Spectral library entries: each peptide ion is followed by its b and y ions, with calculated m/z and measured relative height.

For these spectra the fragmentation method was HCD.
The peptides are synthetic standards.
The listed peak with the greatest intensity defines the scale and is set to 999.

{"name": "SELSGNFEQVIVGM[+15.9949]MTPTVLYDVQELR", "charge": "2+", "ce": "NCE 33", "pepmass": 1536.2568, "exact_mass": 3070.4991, "peak_mz": [1332.716,644.373,1035.547,175.119,922.463,759.400,1433.763,1564.804,545.304,1768.861,288.203,735.331,864.373,330.166,992.432,1091.500,1867.929,417.246,1134.615], "I": [999,626,420,406,401,307,302,271,240,225,208,185,161,157,156,147,136,127,120], "annotation": ["y11+","y5+","y8+","y1+","y7+","y6+","y12+","y13+","y4+","y15+","y2+","b7+","b8+","b3+","b9+","b10+","y16+","y3+","y9+"]}

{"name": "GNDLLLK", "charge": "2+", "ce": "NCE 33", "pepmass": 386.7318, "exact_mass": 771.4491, "peak_mz": [147.113,260.197,373.281,172.072,601.392,287.099,486.365,400.183], "I": [999,780,447,255,235,149,132,23], "annotation": ["y1+","y2+","y3+","b2+","y5+","b3+","y4+","b4+"]}

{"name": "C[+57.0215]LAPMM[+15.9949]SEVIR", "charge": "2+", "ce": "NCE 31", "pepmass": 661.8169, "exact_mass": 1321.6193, "peak_mz": [978.475,489.741,1049.512,175.119,525.260,603.346,750.381,881.422,345.159,288.203,387.271,274.122,516.314,1162.596], "I": [999,648,441,331,227,194,124,105,94,89,57,24,14,14], "annotation": ["y8+","y8++","y9+","y1+","y9++","y5+","y6+","y7+","b3+","y2+","y3+","b2+","y4+","y10+"]}

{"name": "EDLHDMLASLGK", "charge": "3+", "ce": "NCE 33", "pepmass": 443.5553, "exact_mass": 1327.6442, "peak_mz": [204.134,475.287,404.250,317.218,147.113,610.247,588.372,741.287,486.253,834.439,495.220,854.371,719.412,202.629,245.077,305.627,600.308,238.147,542.795,971.498,925.408,159.113,1012.440,371.147], "I": [999,619,575,362,200,190,104,98,64,46,26,22,17,14,13,9,8,8,7,7,6,6,3,2], "annotation": ["y2+","y5+","y4+","y3+","y1+","b5+","y6+","b6+","y9++","y8+","b4+","b7+","y7+","y4++","b2+","b5++","y11++","y5++","y10++","y9+","b8+","y3++","b9+","b6++"]}

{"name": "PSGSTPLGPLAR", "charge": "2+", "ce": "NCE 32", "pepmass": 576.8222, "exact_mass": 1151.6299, "peak_mz": [723.451,1055.584,968.552,185.092,513.314,175.119,242.114,824.499,430.193,329.146,626.398,362.229,456.293,911.531,246.156,412.753,640.330,907.488,527.246,359.240,528.296], "I": [999,478,393,290,188,187,174,142,138,118,105,94,70,68,50,23,18,14,12,9,3], "annotation": ["y7+","y11+","y10+","b2+","y5+","y1+","b3+","y8+","b5+","b4+","y6+","y7++","y4+","y9+","y2+","y8++","b7+","b10+","b6+","y3+","y11++"]}

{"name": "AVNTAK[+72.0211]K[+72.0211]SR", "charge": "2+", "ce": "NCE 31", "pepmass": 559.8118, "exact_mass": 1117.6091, "peak_mz": [948.511,662.383,733.420,171.113,834.468,462.267,175.119,262.151,285.156,386.203,417.738,331.695,474.759,457.241,367.214,657.357,429.240,1047.579,857.473], "I": [999,887,880,865,589,559,303,298,191,102,76,71,59,45,36,31,26,6,1], "annotation": ["y7+","y4+","y5+","b2+","y6+","y3+","y1+","y2+","b3+","b4+","y6++","y4++","y7++","b5+","y5++","b6+","b7++","y8+","b7+"]}

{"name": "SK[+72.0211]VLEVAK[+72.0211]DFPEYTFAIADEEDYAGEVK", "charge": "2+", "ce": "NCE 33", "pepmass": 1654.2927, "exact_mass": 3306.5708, "peak_mz": [387.224,288.155,629.350,1225.522,666.346,500.308,503.282,728.419,1039.458,910.415,1154.485,781.373,799.456,432.245,246.181,1338.606,1556.712,147.113], "I": [999,834,431,335,275,247,201,192,192,186,176,171,164,162,149,145,125,90], "annotation": ["b3+","b2+","b5+","y11+","y6+","b4+","y5+","b6+","y9+","y8+","y10+","y7+","b7+","y4+","y2+","y12+","y14+","y1+"]}

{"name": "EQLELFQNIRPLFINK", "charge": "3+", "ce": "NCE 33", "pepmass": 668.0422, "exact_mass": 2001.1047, "peak_mz": [261.156,261.158,695.404,751.946,816.467,258.108,147.113,1242.732,873.009,1114.673,731.445,887.546,374.240,621.870,521.308,1000.630,1389.800,371.193], "I": [999,999,896,694,652,592,476,413,325,276,242,236,217,209,157,123,89,71], "annotation": ["y2+","y4++","y11++","y12++","y13++","b2+","y1+","y10+","y14++","y9+","y6+","y7+","y3+","y10++","y4+","y8+","y11+","b3+"]}

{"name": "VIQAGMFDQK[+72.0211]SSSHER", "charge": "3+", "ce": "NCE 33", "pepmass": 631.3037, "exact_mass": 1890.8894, "peak_mz": [175.119,702.317,213.160,1145.518,646.797,573.263,776.346,1292.587,1030.491,902.433,515.749,615.284,862.413], "I": [999,407,277,257,163,161,151,133,130,120,106,97,95], "annotation": ["y1+","y6+","b2+","y9+","y10++","y9++","y13++","y10+","y8+","y7+","y8++","y5+","b8+"]}

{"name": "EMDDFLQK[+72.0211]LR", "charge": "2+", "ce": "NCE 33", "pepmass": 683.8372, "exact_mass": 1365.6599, "peak_mz": [616.378,729.462,1106.584,876.530,488.319,991.557,175.119,288.203,261.090,491.144,1237.625,638.213,376.117,365.235], "I": [999,950,811,504,480,377,369,259,62,38,32,27,17,12], "annotation": ["y4+","y5+","y8+","y6+","y3+","y7+","y1+","y2+","b2+","b4+","y9+","b5+","b3+","y5++"]}

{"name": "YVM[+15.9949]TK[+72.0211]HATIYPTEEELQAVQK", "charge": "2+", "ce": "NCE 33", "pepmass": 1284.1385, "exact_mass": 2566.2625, "peak_mz": [573.336,1133.566,445.277,919.434,1271.648,275.171,1296.629,848.397,1020.482,1434.711,686.420,374.240,263.139,147.113], "I": [999,234,227,200,195,177,174,141,135,124,123,110,104,69], "annotation": ["y5+","b9+","y4+","b7+","y11+","y2+","b10+","b6+","b8+","y12+","y6+","y3+","b2+","y1+"]}